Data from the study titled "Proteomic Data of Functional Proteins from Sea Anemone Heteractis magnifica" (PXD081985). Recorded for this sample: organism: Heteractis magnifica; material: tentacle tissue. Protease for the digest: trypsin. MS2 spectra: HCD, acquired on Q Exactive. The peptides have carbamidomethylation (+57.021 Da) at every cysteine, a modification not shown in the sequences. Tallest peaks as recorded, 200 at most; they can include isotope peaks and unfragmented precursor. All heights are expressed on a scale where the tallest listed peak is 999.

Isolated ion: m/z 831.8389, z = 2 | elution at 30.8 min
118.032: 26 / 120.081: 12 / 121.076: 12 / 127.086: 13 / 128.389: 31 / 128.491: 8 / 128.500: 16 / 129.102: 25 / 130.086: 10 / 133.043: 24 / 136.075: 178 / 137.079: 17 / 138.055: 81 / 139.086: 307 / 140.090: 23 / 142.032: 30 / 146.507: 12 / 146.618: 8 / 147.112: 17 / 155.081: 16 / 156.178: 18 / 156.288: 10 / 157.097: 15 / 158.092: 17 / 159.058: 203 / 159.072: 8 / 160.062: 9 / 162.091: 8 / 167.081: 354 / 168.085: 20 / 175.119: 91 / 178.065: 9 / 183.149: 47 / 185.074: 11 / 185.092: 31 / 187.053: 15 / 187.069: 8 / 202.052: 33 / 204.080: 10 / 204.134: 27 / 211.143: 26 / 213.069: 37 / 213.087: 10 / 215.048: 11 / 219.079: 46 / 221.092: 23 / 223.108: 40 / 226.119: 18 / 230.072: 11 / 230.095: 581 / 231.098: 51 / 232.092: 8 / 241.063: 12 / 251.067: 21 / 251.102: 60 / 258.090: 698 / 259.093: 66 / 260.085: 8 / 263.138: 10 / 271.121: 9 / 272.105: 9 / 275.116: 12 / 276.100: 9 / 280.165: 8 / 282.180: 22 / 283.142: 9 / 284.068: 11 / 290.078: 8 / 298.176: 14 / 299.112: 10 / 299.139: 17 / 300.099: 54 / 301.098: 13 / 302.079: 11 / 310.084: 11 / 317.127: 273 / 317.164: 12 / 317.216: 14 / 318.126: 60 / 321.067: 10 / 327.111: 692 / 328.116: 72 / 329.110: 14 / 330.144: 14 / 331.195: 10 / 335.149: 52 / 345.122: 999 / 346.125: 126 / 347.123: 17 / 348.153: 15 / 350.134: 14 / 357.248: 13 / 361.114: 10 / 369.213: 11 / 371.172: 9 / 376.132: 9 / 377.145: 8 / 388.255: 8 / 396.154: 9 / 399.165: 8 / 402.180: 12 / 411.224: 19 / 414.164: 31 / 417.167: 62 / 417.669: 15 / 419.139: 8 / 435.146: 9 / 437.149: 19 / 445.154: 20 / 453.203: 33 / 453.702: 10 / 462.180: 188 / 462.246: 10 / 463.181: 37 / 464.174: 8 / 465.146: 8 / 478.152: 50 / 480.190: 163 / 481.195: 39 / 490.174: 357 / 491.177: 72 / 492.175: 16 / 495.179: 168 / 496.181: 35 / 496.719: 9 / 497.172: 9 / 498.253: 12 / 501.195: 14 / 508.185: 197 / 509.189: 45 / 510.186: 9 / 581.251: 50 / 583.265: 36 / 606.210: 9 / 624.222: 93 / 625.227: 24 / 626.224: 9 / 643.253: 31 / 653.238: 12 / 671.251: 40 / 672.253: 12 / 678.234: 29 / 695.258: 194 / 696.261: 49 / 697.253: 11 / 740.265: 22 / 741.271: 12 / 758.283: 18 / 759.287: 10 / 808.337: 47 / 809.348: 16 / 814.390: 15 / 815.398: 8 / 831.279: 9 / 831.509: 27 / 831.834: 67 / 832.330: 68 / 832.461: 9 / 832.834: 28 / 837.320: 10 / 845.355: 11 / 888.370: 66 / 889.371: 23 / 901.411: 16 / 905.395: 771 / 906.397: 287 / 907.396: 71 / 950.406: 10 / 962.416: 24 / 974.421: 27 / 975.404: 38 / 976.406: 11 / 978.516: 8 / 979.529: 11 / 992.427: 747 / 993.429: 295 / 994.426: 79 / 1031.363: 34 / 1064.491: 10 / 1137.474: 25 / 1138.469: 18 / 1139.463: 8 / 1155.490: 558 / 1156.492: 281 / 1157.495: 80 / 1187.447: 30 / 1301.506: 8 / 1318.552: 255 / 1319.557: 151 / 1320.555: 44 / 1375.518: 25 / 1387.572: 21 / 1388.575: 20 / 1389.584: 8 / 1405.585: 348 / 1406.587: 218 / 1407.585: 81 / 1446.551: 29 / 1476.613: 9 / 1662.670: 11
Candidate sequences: {"[Delta:H(2)C(2)]-CASYYSPIAECCR": 0.90}
Modifications: an acetaldehyde adduct on the N-terminus | Calculated monoisotopic mass: 1661.6636 Da | Precursor mass error: -0.2 ppm | Intensity explained: 84% | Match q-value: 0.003 | Measured neutral mass: 1661.663 Da
Ion assignments:
  133.043 imm C(cam)
  136.075 imm Y
  137.079 imm Y iso1
  157.097 int(SP-28)
  158.092 y1-17
  159.058 a1
  160.062 a1 iso1
  167.081 int(SP-18)
  168.085 int(SP-18) iso1
  175.119 y1
  183.149 int(PI-28)
  185.092 int(SP)
  187.053 b1
  211.143 int(PI)
  223.108 int(SY-28)
  230.095 a2
  231.098 a2 iso1
  251.102 int(SY)
  258.090 b2
  259.093 b2 iso1
  280.165 int(SPI-18)
  282.180 int(PIA)
  290.078 int(EC)
  298.176 int(SPI)
  317.127 a3
  318.126 y2-17
  321.067 int(CC)
  327.111 b3-18
  328.116 b3-18 iso1
  330.144 int(YSP-18)
  335.149 y2
  345.122 b3
  346.125 b3 iso1
  348.153 int(YSP)
  361.114 int(AEC)
  369.213 int(SPIA)
  396.154 int(SYY-18)
  411.224 int(PIAE)
  414.164 int(SYY)
  453.203 y7(2+)
  453.702 y7(2+) iso1
  478.152 y3-17
  480.190 a4
  481.195 a4 iso1
  490.174 b4-18
  491.177 b4-18 iso1
  495.179 y3
  496.181 y3 iso1
  496.719 y8(2+)
  501.195 int(SYYS)
  508.185 b4
  509.189 b4 iso1
  606.210 y4-18
  624.222 y4
  625.227 y4 iso1
  643.253 a5
  653.238 b5-18
  671.251 b5
  672.253 b5 iso1
  678.234 y5-17
  695.258 y5
  696.261 y5 iso1
  740.265 b6-18
  741.271 b6-18 iso1
  758.283 b6
  759.287 b6 iso1
  808.337 y6
  809.348 y6 iso1
  831.834 p(2+)
  832.330 p(2+) iso1
  832.834 p(2+) iso2
  837.320 b7-18
  888.370 y7-17
  889.371 y7-17 iso1
  905.395 y7
  906.397 y7 iso1
  907.396 y7 iso2
  950.406 b8-18
  974.421 y8-18
  975.404 y8-17
  976.406 y8-17 iso1
  992.427 y8
  993.429 y8 iso1
  994.426 y8 iso2
  1137.474 y9-18
  1138.469 y9-18 iso1
  1139.463 y9-18 iso2
  1155.490 y9
  1156.492 y9 iso1
  1157.495 y9 iso2
  1318.552 y10
  1319.557 y10 iso1
  1320.555 y10 iso2
  1387.572 y11-18
  1388.575 y11-18 iso1
  1389.584 y11-18 iso2
  1405.585 y11
  1406.587 y11 iso1
  1407.585 y11 iso2
  1476.613 y12
  1662.670 p